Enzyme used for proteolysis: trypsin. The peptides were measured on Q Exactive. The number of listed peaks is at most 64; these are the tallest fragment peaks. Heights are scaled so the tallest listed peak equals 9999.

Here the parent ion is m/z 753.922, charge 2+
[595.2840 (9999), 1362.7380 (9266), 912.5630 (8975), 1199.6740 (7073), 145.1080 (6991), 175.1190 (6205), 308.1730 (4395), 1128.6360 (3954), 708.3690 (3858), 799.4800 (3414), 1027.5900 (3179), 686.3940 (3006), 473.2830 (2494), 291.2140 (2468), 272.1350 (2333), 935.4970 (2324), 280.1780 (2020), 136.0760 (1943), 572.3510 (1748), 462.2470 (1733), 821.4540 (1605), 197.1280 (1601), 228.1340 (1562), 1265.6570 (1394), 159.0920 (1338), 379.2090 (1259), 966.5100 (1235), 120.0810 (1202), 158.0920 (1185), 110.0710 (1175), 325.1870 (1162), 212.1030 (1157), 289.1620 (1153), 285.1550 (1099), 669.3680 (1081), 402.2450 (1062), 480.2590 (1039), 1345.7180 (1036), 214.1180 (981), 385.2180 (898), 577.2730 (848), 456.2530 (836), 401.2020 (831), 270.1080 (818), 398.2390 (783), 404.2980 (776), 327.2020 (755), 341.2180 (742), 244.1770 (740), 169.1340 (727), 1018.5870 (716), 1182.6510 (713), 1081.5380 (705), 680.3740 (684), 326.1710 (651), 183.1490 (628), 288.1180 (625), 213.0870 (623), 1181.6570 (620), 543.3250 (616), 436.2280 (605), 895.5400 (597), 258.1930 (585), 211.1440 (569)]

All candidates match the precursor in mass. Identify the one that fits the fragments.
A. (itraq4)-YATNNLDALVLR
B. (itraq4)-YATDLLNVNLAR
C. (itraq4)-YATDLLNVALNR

Choice C, (itraq4)-YATDLLNVALNR. b and y ions that find a matching peak: 7 for A, 16 for B and 18 for C.

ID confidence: 99%
Assignments: 175.1190 (y1), 289.1620 (y2), 402.2450 (y3), 473.2830 (y4), 572.3510 (y5), 686.3940 (y6), 799.4800 (y7), 912.5630 (y8), 1027.5900 (y9), 1128.6360 (y10), 1199.6740 (y11), 308.1730 (b1), 379.2090 (b2), 480.2590 (b3), 595.2840 (b4), 708.3690 (b5), 821.4540 (b6), 935.4970 (b7), 158.0920 (y1-NH3), 272.1350 (y2-NH3), 385.2180 (y3-NH3), 456.2530 (y4-NH3), 669.3680 (y6-NH3), 895.5400 (y8-NH3), 1181.6570 (y11-H2O), 1182.6510 (y11-NH3), 462.2470 (b3-H2O), 577.2730 (b4-H2O), 280.1780 (a1), 680.3740 (a5), 214.1180 (NV internal), 228.1340 (LN internal), 270.1080 (ATD-H2O internal), 285.1550 (NVA internal), 288.1180 (ATD internal), 327.2020 (LNV internal), 341.2180 (LLN internal), 398.2390 (LNVA internal), 401.2020 (ATDL internal), 136.0760 (Y immonium), 145.1080 (tag ion)